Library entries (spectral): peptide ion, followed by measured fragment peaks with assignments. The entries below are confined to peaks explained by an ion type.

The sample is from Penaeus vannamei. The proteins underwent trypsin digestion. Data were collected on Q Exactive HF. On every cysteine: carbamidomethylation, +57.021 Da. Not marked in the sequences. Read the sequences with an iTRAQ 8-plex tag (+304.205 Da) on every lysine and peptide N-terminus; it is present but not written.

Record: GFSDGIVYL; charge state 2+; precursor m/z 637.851
-----
(132.102,4) "y1";
(136.076,100) "immonium Y";
(295.165,27) "y2";
(362.229,6) "b1";
(481.305,4) "a2";
(509.301,8) "b2";
(711.359,12) "b4";
(768.381,40) "b5";
(853.470,17) "a6";
(881.466,40) "b6";
(980.532,15) "b7"
-----
Conf.: very strong, 99%

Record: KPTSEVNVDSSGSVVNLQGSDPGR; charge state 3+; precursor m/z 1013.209
-----
(175.119,10) "y1";
(186.124,2) "internal-VN-CO";
(214.119,3) "internal-VN";
(311.182,2) "y3-H2O";
(312.166,5) "y3-NH3";
(329.193,100) "y3";
(369.258,18) "b1 2+";
(511.825,2) "b4 2+";
(576.347,17) "b5 2+";
(588.277,8) "y6";
(625.881,9) "b6 2+";
(628.295,3) "internal-PTSEVN";
(682.903,30) "b7 2+";
(699.302,2) "y7-NH3";
(709.514,2) "a1";
(716.335,6) "y7";
(732.439,9) "b8 2+";
(737.510,31) "b1";
(781.447,2) "b9-NH3 2+";
(789.950,14) "b9 2+";
(829.421,5) "y8";
(833.469,3) "b10 2+";
(867.975,2) "b11-H2O 2+";
(896.491,3) "b12-H2O 2+";
(905.495,3) "b12 2+";
(940.004,7) "b13-H2O 2+";
(943.461,10) "y9";
(949.010,4) "b13 2+";
(989.539,5) "b14-H2O 2+";
(998.548,2) "b14 2+";
(1042.530,10) "y10";
(1141.603,3) "y11";
(1151.689,3) "b5";
(1228.627,3) "y12";
(1285.645,6) "y13";
(1372.678,3) "y14";
(1459.717,6) "y15";
(1574.746,4) "y16";
(1575.749,4) "y16 iso1"
-----
Conf.: very strong, 99%